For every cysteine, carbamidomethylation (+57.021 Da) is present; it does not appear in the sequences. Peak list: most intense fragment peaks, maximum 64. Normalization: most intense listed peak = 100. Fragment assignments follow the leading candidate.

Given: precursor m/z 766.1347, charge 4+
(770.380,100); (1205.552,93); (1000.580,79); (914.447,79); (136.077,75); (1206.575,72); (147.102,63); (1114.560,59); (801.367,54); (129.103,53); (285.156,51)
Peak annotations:
- y6, 801.367
- y7 +L, 914.447
- y9 +SI, 1114.560
- y14++, 770.380
- b10-H2O, 1205.552
- imm. Y, 136.077
Best candidate: VYMLEHSIYSVISPEGAASILWHDSTR
Confidence in the match: 0.60
Measured neutral mass: 3060.510 Da

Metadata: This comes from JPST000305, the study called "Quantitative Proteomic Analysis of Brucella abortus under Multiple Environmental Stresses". This sample is of Brucella abortus origin. Sample details: strain: 104-M; material: cells. The digesting enzyme was trypsin. Source instrument: Q Exactive.